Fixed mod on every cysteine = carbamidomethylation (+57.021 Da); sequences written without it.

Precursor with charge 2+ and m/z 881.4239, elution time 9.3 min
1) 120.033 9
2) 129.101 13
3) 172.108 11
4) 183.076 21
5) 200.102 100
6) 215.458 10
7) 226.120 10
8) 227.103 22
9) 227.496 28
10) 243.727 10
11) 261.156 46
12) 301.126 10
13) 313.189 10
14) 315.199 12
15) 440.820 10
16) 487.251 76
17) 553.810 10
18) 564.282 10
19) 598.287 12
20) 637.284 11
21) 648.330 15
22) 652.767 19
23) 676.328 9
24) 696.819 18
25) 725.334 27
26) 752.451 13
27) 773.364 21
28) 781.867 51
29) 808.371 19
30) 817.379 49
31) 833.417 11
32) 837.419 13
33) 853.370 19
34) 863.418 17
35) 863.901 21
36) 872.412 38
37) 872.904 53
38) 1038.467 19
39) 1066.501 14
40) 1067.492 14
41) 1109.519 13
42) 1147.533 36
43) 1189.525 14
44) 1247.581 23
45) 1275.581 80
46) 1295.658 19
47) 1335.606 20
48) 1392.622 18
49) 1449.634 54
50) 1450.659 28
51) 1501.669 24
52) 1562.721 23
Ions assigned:
ion	m/z
y1-H2O	129.101
a2	172.108
b2-NH3	183.076
b2	200.102
int QP	226.120
int PE	227.103
y2	261.156
b3	313.189
y4	487.251
y5-NH3	598.287
y13 2+	696.819
y14 2+	725.334
y15-NH3 2+	773.364
y15 2+	781.867
b16 2+	808.371
y7	853.370
precursor-H2O 2+	872.412
precursor-NH3 2+	872.904
y9	1038.467
y10	1109.519
b12	1147.533
b13	1275.581
y12	1335.606
y13	1392.622
y14	1449.634
b15	1501.669
y15	1562.721
Matches:
  AQLGGPEAGKSEQPENK, carrying a sodium ion in place of a proton (+21.982 Da) at an undetermined site: 90%
Source protein: Heat shock protein beta-1 (HSPB1, Q3T149)
Protein's organism: Bos taurus
Precursor neutral mass: 1760.833 Da

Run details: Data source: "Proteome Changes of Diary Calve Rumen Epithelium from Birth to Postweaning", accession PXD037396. Species sampled: Bos taurus. Proteolysis: trypsin. Fragmentation by HCD; spectra measured on Q Exactive HF.